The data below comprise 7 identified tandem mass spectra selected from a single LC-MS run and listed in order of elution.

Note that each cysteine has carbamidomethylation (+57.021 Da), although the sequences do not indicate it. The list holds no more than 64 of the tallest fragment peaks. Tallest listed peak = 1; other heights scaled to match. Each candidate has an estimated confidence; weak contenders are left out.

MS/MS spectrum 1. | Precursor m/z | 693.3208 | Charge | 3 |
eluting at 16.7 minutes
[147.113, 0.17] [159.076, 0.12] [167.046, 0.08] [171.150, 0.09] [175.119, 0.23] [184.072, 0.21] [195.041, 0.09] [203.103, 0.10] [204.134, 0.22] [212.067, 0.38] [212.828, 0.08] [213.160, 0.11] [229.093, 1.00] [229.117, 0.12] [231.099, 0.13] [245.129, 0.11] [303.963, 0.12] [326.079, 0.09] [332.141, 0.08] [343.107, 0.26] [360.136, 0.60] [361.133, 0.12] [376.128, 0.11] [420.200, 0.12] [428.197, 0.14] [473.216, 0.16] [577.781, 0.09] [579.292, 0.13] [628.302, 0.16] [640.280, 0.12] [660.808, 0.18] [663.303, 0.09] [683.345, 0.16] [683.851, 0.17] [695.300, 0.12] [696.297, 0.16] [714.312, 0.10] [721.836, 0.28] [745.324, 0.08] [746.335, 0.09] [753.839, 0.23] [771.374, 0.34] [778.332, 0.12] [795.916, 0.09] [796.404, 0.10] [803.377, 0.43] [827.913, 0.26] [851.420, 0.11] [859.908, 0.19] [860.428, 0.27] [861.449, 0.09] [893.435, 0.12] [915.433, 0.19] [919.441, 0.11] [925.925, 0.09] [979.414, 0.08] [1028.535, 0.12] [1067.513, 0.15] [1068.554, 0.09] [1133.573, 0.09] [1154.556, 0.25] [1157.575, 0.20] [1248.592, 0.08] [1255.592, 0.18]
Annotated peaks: 147.113 y1 +K; 204.134 y2 +G; 979.414 y8; 640.280 y11 2+ +GDK; 753.839 y13 2+ +VQ; 803.377 y14 2+ +V; 859.908 y15 2+ +I; 229.093 b2 +NN; 360.136 b3 +M; 473.216 b4 +I; 695.300 y12-H2O 2+; 721.836 y13-CH4SO 2+; 745.324 y13-NH3 2+; 771.374 y14-CH4SO 2+; 827.913 y15-CH4SO 2+; 212.067 b2-NH3; 343.107 b3-NH3; 332.141 a3
Peptide candidates: {"NNMIVVQGDKHQM[Oxidation]M[Oxidation]SEGK": "highly likely"}

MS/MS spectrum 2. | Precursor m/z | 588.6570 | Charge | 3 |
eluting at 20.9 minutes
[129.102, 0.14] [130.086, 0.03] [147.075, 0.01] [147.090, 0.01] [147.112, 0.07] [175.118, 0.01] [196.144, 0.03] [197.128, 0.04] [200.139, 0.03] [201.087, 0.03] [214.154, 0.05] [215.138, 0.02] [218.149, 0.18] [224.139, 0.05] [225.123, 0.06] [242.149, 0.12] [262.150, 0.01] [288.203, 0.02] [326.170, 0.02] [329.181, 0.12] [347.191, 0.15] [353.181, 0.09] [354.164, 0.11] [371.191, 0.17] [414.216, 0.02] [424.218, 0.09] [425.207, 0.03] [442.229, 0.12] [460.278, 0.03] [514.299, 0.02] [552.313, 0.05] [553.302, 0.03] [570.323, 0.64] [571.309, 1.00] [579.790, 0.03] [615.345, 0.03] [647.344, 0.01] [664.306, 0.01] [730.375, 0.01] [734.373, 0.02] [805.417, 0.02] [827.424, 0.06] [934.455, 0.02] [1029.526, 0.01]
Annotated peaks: 175.118 y1 +R; 288.203 y2 +I; 514.299 y4 +PE; 615.345 y5 +T; 730.375 y6 +D; 827.424 y7 +P; 414.216 y7 2+; 1029.526 y9 +TT; 460.278 b8-H2O 2+
Peptide candidates: {"LKDKIHTTPDTPEIR": "highly likely"}

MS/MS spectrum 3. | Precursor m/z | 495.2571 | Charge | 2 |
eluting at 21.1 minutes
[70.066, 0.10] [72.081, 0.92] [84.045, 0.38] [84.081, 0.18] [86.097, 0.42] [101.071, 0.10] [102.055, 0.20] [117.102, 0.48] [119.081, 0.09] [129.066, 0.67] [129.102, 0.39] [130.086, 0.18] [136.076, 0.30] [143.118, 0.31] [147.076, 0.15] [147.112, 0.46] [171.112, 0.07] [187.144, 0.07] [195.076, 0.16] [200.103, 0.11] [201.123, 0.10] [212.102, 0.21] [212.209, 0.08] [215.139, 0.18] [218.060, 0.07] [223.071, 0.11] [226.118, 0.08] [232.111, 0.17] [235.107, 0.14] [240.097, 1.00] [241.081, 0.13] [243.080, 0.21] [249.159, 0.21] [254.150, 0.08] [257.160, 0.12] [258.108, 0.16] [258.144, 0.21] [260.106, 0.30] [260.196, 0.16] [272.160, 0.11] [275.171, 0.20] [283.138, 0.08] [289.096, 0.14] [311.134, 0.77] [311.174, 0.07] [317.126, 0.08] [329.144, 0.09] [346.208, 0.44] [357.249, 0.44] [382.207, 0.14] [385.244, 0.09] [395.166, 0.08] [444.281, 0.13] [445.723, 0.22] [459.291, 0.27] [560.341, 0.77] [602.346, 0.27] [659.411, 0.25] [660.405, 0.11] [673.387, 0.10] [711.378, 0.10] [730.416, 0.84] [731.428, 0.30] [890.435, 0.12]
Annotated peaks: 147.112 y1 +K; 260.196 y2 +L; 357.249 y3 +P; 444.281 y4 +S; 602.346 y6 +SA; 673.387 y7 +A; 890.435 y9 +CG; 445.723 y9 2+; 260.106 b2 +VC; 317.126 b3 +G; 129.102 y1-H2O; 130.086 y1-NH3; 249.159 y5-H2O 2+; 232.111 a2; 289.096 int. CGA; 70.066 Imm-P; 72.081 Imm-V; 84.081 Imm-K-NH3; 86.097 Imm-L/I
Peptide candidates: {"VCGASASPLK": "almost certain"}
Likely co-fragmented peptide: EQAVTLAQK, charge 2, m/z 494.28; its peaks: 258.108 b2; 275.171 y2; 329.144 b3; 346.208 y3; 459.291 y4; 560.341 y5; 659.411 y6

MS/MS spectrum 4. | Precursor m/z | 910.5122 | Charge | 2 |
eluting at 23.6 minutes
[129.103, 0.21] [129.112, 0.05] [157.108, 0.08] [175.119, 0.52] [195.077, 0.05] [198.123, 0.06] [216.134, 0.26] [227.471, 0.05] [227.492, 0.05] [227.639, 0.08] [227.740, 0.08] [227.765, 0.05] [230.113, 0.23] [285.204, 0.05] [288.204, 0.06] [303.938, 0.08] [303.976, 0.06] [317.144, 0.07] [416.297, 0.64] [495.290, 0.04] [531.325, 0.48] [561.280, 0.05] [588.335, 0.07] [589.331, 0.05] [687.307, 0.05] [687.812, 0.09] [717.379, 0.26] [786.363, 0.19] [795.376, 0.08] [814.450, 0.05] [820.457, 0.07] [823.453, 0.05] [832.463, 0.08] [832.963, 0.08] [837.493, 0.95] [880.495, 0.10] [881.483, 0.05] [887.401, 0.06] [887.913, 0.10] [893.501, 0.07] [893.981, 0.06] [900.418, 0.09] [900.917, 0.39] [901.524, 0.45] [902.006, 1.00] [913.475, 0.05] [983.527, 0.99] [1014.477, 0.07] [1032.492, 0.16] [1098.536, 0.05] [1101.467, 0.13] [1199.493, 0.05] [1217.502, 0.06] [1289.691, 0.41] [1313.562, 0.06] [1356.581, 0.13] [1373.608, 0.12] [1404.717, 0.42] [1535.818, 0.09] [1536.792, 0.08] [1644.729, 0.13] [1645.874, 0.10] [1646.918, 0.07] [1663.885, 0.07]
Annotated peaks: 175.119 y1 +R; 288.204 y2 +L; 416.297 y3 +K; 531.325 y4 +D; 983.527 y8; 1535.818 y13; 832.463 y14 2+ +K; 285.204 b2 +RK; 837.493 b7; 1289.691 b11; 1404.717 b12 +D; 823.453 b14 2+ +KL; 157.108 y1-H2O; 820.457 b7-NH3; 814.450 b14-H2O 2+; 129.112 a1; 902.006 p-NH3 2+; 832.963 y14 2+ isotope
Peptide candidates: {"RKPLNIDHLSDDKLR": "almost certain"}

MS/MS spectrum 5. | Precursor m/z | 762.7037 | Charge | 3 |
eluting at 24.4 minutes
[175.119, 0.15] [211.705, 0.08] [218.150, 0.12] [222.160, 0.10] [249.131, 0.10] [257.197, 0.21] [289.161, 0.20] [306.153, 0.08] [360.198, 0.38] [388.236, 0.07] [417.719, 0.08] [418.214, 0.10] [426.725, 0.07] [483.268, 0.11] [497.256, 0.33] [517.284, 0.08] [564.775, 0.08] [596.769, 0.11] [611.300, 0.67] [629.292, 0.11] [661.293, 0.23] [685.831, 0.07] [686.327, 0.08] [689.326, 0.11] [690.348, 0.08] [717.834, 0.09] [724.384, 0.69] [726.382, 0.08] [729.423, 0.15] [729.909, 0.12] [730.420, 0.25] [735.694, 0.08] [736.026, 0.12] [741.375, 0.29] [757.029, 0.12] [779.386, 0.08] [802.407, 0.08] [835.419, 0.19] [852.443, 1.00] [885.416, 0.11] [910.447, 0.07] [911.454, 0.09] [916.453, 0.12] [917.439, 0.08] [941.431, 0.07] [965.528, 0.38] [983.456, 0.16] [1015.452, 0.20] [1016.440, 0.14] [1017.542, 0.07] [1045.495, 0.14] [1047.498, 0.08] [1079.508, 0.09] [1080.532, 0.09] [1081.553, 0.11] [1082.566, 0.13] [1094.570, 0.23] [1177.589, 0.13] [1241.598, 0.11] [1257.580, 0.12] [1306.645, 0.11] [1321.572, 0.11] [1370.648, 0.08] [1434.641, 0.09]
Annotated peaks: 175.119 y1 +R; 289.161 y2 +N; 360.198 y3 +A; 497.256 y4 +H; 249.131 y4 2+; 611.300 y5 +N; 306.153 y5 2+; 724.384 y6 +L; 852.443 y7 +Q; 426.725 y7 2+; 965.528 y8 +I; 483.268 y8 2+; 1094.570 y9 +E; 1241.598 y10 +M[Oxidation]; 1370.648 y11 +E; 685.831 y11 2+; 885.416 y15 2+; 1015.452 y17 2+ +ME; 1079.508 y18 2+ +K; 257.197 b2 +KK; 388.236 b3 +M; 517.284 b4 +E; 689.326 b6 +GD; 802.407 b7 +L; 916.453 b8 +N; 1045.495 b9 +E; 596.769 b10 2+ +M[Oxidation]; 1321.572 b11 +E; 661.293 b11 2+; 1434.641 b12 +I; 717.834 b12 2+; 835.419 y7-NH3; 418.214 y7-NH3 2+; 1306.645 y11-CH4SO; 941.431 y16-NH3 2+; 983.456 y17-CH4SO 2+; 1257.580 b11-CH4SO; 1047.498 b18-H2O 2+; 741.375 p-CH4SO 3+; 757.029 p-NH3 3+; 686.327 y11 2+ isotope
Peptide candidates: {"KKMEGDLNEM[Oxidation]EIQLNHANR": "almost certain"}

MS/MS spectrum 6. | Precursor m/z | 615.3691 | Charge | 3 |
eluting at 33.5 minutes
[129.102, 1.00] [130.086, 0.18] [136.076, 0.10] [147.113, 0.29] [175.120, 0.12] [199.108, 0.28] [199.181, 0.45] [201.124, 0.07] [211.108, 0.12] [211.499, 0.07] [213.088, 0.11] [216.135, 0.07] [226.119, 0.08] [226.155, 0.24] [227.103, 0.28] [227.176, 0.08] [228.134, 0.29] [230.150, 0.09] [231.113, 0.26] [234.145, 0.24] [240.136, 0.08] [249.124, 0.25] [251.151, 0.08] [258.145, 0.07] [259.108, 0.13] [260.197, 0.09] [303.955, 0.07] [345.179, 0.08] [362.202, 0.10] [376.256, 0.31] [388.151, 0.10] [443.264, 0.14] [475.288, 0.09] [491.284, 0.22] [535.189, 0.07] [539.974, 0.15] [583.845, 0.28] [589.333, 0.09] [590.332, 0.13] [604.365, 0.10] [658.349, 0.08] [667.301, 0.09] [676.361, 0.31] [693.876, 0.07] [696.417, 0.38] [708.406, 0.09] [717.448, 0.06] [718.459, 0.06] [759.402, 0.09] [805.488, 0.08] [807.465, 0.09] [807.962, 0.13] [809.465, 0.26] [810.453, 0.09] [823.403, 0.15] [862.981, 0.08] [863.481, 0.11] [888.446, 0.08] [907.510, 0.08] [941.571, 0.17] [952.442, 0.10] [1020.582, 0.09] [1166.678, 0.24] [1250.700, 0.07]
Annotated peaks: 147.113 y1 +K; 260.197 y2 +L; 941.571 y8; 1166.678 y10 +PQ; 583.845 y10 2+; 696.417 y12 2+ +PK; 809.465 y14 2+ +PE; 227.176 b2 +LL; 129.102 y1-H2O; 130.086 y1-NH3; 443.264 b8-H2O 2+; 199.181 a2
Peptide candidates: {"LLPEPKPQPKEEVVLK": "highly likely"}

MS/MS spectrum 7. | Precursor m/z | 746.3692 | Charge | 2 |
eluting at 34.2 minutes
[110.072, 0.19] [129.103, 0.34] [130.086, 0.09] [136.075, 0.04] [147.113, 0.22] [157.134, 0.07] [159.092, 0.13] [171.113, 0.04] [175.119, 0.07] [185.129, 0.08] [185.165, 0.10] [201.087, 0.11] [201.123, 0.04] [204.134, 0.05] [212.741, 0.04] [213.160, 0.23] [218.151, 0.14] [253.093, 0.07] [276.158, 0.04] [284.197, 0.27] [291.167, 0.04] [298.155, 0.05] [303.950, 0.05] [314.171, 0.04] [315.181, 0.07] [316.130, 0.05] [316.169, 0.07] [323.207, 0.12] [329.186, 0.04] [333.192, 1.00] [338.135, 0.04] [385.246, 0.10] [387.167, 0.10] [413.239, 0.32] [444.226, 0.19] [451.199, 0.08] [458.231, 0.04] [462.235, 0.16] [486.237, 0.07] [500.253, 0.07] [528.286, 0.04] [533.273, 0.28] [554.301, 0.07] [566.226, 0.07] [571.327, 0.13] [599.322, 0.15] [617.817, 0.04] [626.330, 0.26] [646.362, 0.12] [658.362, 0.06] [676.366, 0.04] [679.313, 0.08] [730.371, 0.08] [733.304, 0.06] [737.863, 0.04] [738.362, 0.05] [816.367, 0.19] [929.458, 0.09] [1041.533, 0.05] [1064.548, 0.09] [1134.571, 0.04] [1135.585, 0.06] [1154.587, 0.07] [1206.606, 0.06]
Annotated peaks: 147.113 y1 +K; 204.134 y2 +G; 291.167 y3 +S; 451.199 y4 +C; 566.226 y5 +D; 679.313 y6 +L; 816.367 y7 +H; 929.458 y8 +I; 1154.587 y10 +PK; 626.330 y11 2+ +P; 338.135 b3 +[Gln->pyro-Glu]-QEP; 676.366 b6 +PKI; 1041.533 b9 +HLD; 129.103 y1-H2O; 130.086 y1-NH3; 617.817 y11-NH3 2+; 658.362 b6-H2O; 737.863 p-NH3 2+; 323.207 int. PPK; 110.072 Imm-H; 738.362 p-NH3 2+ isotope
Peptide candidates: {"[Gln->pyro-Glu]-QEPPKIHLDCSGK": "almost certain"}

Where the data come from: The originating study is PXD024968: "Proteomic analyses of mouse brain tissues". Sample from Mus musculus. The study examines brain proteome changes in a creatine transporter (Slc6a8) knockout mouse model of creatine transporter deficiency and the effect of intranasal dodecyl creatine ester treatment. Label-free proteomics was done on cortex, hippocampus, cerebellum, brain stem and muscle from wild-type, vehicle-treated knockout and treated knockout mice (8 per group). This run set holds vehicle-treated knockout and wild-type mice. Enzyme: trypsin. How were the spectra acquired? On Q Exactive HF, using HCD.